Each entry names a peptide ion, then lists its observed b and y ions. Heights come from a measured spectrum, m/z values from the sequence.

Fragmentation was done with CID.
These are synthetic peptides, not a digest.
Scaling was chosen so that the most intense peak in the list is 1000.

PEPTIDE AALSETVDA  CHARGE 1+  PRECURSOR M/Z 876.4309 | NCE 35
472.240 ... 141 (b5)
534.241 ... 31 (y5)
573.288 ... 172 (b6)
621.273 ... 94 (y6)
672.356 ... 969 (b7)
734.357 ... 109 (y7)
787.383 ... 1000 (b8)
805.394 ... 31 (y8)

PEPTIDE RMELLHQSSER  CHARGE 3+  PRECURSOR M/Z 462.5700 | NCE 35
175.119 ... 110 (y1)
303.646 ... 20 (y5^2)
304.162 ... 20 (y2)
372.175 ... 450 (y6^2)
391.194 ... 670 (y3)
417.191 ... 110 (b3)
428.717 ... 20 (y7^2)
454.742 ... 240 (b7^2)
478.226 ... 570 (y4)
485.259 ... 70 (y8^2)
498.258 ... 60 (b8^2)
530.276 ... 200 (b4)
549.781 ... 10 (y9^2)
606.284 ... 920 (y5)
615.301 ... 170 (y10^2)
643.360 ... 1000 (b5)
743.343 ... 110 (y6)
780.419 ... 190 (b6)

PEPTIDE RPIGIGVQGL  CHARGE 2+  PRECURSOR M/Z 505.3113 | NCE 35
189.123 ... 171 (y2)
254.161 ... 145 (b2)
297.690 ... 13 (b6^2)
317.182 ... 224 (y3)
347.224 ... 197 (b7^2)
367.245 ... 171 (b3)
411.253 ... 474 (b8^2)
416.250 ... 26 (y4)
424.267 ... 53 (b4)
439.764 ... 1000 (b9^2)
473.272 ... 368 (y5)
537.351 ... 460 (b5)
586.356 ... 26 (y6)
594.372 ... 118 (b6)
643.377 ... 118 (y7)
693.441 ... 579 (b7)
756.461 ... 132 (y8)
821.499 ... 487 (b8)
878.521 ... 118 (b9)

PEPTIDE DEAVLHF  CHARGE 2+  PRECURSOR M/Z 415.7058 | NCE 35
166.086 ... 60 (y1)
245.077 ... 580 (b2)
303.145 ... 100 (y2)
316.114 ... 420 (b3)
333.166 ... 10 (b6^2)
358.192 ... 10 (y6^2)
515.298 ... 340 (y4)
528.266 ... 30 (b5)
586.335 ... 1000 (y5)
665.325 ... 80 (b6)

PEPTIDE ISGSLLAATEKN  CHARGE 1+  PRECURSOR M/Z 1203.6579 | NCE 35
458.261 ... 136 (b5)
491.246 ... 237 (y4)
562.283 ... 525 (y5)
571.345 ... 102 (b6)
633.320 ... 610 (y6)
642.382 ... 322 (b7)
713.419 ... 458 (b8)
746.404 ... 407 (y7)
814.467 ... 237 (b9)
859.488 ... 119 (y8)
943.509 ... 848 (b10)
946.520 ... 119 (y9)
1003.542 ... 542 (y10)
1071.604 ... 1000 (b11)
1090.574 ... 237 (y11)

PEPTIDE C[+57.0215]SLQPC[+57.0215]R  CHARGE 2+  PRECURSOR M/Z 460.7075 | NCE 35
175.119 ... 30 (y1)
248.070 ... 120 (b2)
335.150 ... 10 (y2)
337.176 ... 10 (y5^2)
361.154 ... 230 (b3)
432.202 ... 1000 (y3)
489.213 ... 380 (b4)
560.261 ... 260 (y4)
673.345 ... 210 (y5)
746.296 ... 20 (b6)
760.377 ... 20 (y6)